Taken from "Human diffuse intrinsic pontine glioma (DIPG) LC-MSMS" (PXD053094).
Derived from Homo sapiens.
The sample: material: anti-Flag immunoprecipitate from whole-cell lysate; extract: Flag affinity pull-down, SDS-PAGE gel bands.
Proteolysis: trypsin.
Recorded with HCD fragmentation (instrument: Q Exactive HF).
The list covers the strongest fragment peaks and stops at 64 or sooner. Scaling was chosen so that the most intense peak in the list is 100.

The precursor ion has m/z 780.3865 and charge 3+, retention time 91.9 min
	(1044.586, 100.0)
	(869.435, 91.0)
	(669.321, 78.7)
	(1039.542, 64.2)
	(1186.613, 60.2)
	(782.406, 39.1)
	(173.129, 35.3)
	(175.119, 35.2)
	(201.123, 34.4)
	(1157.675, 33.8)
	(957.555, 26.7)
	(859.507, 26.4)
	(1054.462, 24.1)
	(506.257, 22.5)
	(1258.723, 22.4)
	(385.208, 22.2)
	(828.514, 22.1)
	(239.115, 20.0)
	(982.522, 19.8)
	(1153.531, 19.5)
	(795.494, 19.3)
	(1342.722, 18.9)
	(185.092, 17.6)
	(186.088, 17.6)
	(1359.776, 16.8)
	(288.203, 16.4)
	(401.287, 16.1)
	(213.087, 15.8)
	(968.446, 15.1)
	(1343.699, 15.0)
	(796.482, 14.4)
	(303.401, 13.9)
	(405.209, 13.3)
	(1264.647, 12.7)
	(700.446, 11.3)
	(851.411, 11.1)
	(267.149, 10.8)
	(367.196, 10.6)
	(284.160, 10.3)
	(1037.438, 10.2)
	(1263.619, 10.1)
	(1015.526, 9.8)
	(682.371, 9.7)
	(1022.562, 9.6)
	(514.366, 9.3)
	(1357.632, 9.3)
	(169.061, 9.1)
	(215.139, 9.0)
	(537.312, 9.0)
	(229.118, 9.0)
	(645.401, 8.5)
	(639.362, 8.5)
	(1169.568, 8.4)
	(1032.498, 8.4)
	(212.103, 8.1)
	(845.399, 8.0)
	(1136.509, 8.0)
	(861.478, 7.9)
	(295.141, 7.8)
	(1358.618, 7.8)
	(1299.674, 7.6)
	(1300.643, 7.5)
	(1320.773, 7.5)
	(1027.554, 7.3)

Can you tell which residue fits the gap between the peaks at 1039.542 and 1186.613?
The difference is 147.071, which corresponds to phenylalanine (F), residue mass 147.068.

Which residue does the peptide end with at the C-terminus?
Arginine, symbol R.

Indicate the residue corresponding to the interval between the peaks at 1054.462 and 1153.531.
That is a gap of 99.069, so it matches valine (V) (residue mass 99.068).

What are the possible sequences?
ANPDPNTC(pam)LGVFGLSLYTTER (high, 99%)

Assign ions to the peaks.
169.06 b2-NH3
173.13 int(LS-CO)
175.12 y1
185.09 int(PD-CO)
186.09 b2
201.12 int(LS)
212.10 int(NP)
213.09 int(PD)
405.21 y3
506.26 y4
669.32 y5
782.41 y6
869.44 y7
982.52 y8
1037.44 b10-NH3
1039.54 y9
1054.46 b10
1136.51 b11-NH3
1153.53 b11
1186.61 y10
1357.63 b13

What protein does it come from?
Transformer-2 protein homolog alpha (TRA2A, Q13595), residues 113 to 133.

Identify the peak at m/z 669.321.
The ion observed at m/z 669.321 is y5. It represents the last 5 residues (YTTER), charge 1+.

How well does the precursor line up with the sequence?
+4.8 ppm, based on a calculated m/z of 780.3827.

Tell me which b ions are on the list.
b2, b10, b11 and b13.